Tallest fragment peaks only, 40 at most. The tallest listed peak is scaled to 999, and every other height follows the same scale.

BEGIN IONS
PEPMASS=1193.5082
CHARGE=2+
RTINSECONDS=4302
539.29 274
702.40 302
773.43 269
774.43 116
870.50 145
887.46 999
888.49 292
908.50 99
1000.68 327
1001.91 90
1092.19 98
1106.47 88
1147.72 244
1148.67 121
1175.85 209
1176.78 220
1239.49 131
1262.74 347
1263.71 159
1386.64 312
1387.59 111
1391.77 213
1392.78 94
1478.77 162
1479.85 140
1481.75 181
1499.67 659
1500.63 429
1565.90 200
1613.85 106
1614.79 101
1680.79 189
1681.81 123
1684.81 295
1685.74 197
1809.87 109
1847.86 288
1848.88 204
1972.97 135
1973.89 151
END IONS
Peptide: DAQVYEDSSEDFINAYNSYR
Probability correct: 99%
PTMs: none | Chemical formula: C103H144N26O40 | Calculated monoisotopic mass: 2385.0033 Da | Precursor error: -0.6 ppm | Explained intensity: 93% | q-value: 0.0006 | From protein: Multidrug efflux pump subunit AcrA (Membrane-fusion protein) (SAMN02745229_00488, A0A1M5T5S8) | Protein positions: 361-380 | Taxon: Butyrivibrio fibrisolvens | Neutral mass: 2385.002 Da | Stretches of unproven order: D1-V4, N17-R20
Interpreted peaks: 539.29 is y4 | 702.40 is y5 +Y | 773.43 is y6 +A | 887.46 is y7 +N | 1000.68 is y8 +I | 1147.72 is y9 +F | 1262.74 is y10 +D | 1391.77 is y11 +E | 1478.77 is y12 +S | 1565.90 is y13 +S | 1680.79 is y14 +D | 1809.87 is y15 +E | 1972.97 is y16 +Y | 908.50 is b8 | 1239.49 is b11 +SED | 1386.64 is b12 +F | 1499.67 is b13 +I | 1613.85 is b14 +N | 1684.81 is b15 +A | 1847.86 is b16 +Y | 870.50 is y7-NH3 | 1106.47 is b10-H2O | 1481.75 is b13-H2O | 774.43 is y6 iso1 | 888.49 is y7 iso1 | 1148.67 is y9 iso1 | 1263.71 is y10 iso1 | 1387.59 is b12 iso1 | 1392.78 is y11 iso1 | 1479.85 is y12 iso1 | 1500.63 is b13 iso1 | 1614.79 is b14 iso1 | 1681.81 is y14 iso1 | 1685.74 is b15 iso1 | 1848.88 is b16 iso1 | 1973.89 is y16 iso1

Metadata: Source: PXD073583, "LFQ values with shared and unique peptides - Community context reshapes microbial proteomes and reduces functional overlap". The peptides result from digestion with trypsin. For these spectra the fragmentation method was CID. Fragment m/z values are accurate only to about 0.5.